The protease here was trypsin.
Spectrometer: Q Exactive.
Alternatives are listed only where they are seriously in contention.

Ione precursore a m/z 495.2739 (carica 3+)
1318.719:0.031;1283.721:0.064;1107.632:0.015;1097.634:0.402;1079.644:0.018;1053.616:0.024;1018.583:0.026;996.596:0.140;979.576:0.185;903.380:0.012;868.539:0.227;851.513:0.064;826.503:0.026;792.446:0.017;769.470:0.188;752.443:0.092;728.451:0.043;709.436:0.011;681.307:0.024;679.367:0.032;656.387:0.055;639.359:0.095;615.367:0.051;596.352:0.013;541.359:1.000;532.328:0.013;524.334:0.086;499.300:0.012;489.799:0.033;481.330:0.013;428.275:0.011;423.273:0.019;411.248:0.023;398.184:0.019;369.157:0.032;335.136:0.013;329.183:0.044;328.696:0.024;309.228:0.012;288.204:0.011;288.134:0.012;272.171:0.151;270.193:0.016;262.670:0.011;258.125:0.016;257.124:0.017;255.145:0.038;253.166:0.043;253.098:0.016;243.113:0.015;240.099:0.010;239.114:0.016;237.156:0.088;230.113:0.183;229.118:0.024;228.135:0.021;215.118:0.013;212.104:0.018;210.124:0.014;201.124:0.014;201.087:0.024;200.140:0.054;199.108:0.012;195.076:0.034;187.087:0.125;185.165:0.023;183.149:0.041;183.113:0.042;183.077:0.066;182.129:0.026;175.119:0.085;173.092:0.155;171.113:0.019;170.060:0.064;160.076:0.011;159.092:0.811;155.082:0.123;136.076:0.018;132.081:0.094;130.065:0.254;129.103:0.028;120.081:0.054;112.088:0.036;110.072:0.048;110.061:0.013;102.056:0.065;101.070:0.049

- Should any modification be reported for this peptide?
  Nope.

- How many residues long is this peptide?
  The peptide has 12 residues.

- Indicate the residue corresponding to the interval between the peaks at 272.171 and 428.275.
  The gap comes to 156.104. The residue that fits is arginine (R), residue mass 156.101.

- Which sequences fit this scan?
  EAWTQVIDLRPR
Conf.: high

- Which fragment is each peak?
  175.119 = y1; 272.171 = y2; 428.275 = y3; 541.359 = y4; 656.387 = y5; 328.696 = y5^2; 769.470 = y6; 868.539 = y7; 996.596 = y8; 1097.634 = y9; 1283.721 = y10; 201.087 = b2; 255.145 = y2-NH3; 411.248 = y3-NH3; 524.334 = y4-NH3; 262.670 = y4-NH3^2; 639.359 = y5-NH3; 752.443 = y6-NH3; 851.513 = y7-NH3; 979.576 = y8-NH3; 489.799 = y8-H2O^2; 1079.644 = y9-H2O; 183.077 = b2-H2O; 369.157 = b3-H2O; 102.056 = a1; 173.092 = a2; 200.140 = int QV-CO; 201.124 = int ID-CO; 212.104 = int TQ-H2O; 228.135 = int QV; 229.118 = int ID; 230.113 = int TQ; 258.125 = int AW; 270.193 = int LR; 288.134 = int WT; 329.183 = int TQV; 101.070 = Imm-Q; 112.088 = Imm-R-NH3; 159.092 = Imm-W

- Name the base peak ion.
  Identity of m/z 541.359: y4 - the last 4 residues (LRPR), charge 1+.

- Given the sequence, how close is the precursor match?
  m/z (calc) = 495.2720; error = +3.7 ppm.

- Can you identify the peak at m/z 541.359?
  It is y4 at m/z 541.359: the last 4 residues (LRPR), charge 1+.

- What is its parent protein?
  Flagellar motor switch protein FliM (fliM, A0A0B7GXU4, Treponema phagedenis), residues 166 to 177; the same sequence is also encoded elsewhere (other genes: 4).